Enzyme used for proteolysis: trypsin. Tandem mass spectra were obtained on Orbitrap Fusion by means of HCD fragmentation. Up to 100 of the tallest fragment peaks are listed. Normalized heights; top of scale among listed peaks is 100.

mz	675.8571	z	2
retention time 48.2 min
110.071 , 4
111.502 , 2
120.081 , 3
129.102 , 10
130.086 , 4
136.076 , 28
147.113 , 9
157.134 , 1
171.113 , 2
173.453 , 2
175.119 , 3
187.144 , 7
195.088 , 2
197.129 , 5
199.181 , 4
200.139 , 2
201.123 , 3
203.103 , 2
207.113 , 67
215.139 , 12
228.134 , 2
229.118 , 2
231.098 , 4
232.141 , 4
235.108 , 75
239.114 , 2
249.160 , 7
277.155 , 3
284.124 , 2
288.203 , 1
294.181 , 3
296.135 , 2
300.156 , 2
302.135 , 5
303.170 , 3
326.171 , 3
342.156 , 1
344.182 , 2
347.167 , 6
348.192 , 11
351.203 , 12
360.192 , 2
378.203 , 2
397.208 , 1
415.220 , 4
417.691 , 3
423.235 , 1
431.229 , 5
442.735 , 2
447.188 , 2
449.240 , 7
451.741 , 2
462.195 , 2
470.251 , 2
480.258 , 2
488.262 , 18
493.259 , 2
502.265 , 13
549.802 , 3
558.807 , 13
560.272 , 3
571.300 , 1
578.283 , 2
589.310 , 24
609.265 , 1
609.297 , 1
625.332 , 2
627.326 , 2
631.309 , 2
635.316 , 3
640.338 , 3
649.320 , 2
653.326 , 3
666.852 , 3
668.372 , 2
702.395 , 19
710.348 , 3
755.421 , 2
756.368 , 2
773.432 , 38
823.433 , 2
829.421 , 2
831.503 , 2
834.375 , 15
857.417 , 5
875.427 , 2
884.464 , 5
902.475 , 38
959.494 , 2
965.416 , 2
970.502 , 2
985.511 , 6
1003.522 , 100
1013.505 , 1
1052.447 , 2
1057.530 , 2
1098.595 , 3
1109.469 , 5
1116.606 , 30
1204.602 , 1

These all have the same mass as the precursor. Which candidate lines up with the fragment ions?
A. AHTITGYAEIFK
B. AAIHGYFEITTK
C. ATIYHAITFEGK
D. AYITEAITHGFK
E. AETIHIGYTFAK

Result: D, AYITEAITHGFK.

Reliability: 0.99
Peaks accounted for: immonium H = 110.071; immonium F = 120.081; y(1)-H2O = 129.102; y(1)-NH3 = 130.086; immonium Y = 136.076; y(1) = 147.113; internal IT-CO = 187.144; internal HG = 195.088; internal IT-H2O = 197.129; internal TE-CO = 203.103; a(2) = 207.113; internal IT = 215.139; internal TE = 231.098; b(2) = 235.108; internal TH = 239.114; y(2)-NH3 = 277.155; internal TEA-H2O = 284.124; y(2) = 294.181; internal THG = 296.135; internal TEA = 302.135; internal ITE-H2O = 326.171; internal HGF = 342.156; internal ITE = 344.182; b(3) = 348.192; y(3) = 351.203; internal YIT-H2O = 360.192; internal YIT = 378.203; internal ITEA = 415.220; internal AITH = 423.235; b(4)-H2O = 431.229; y(8)-H2O²⁺ = 442.735; b(4) = 449.240; y(8)²⁺ = 451.741; y(4)-H2O = 470.251; y(4) = 488.262; y(9)-H2O²⁺ = 493.259; y(9)²⁺ = 502.265; y(10)-H2O²⁺ = 549.802; y(10)²⁺ = 558.807; b(5)-H2O = 560.272; y(5)-H2O = 571.300; b(5) = 578.283; y(5) = 589.310; b(6)-H2O = 631.309; y(11)²⁺ = 640.338; b(6) = 649.320; p-H2O²⁺ = 666.852; y(6) = 702.395; y(7)-H2O = 755.421; y(7) = 773.432; y(8)-H2O = 884.464; y(8) = 902.475; y(9)-H2O = 985.511; y(9) = 1003.522; b(10) = 1057.530; y(10)-H2O = 1098.595; y(10) = 1116.606; b(11) = 1204.602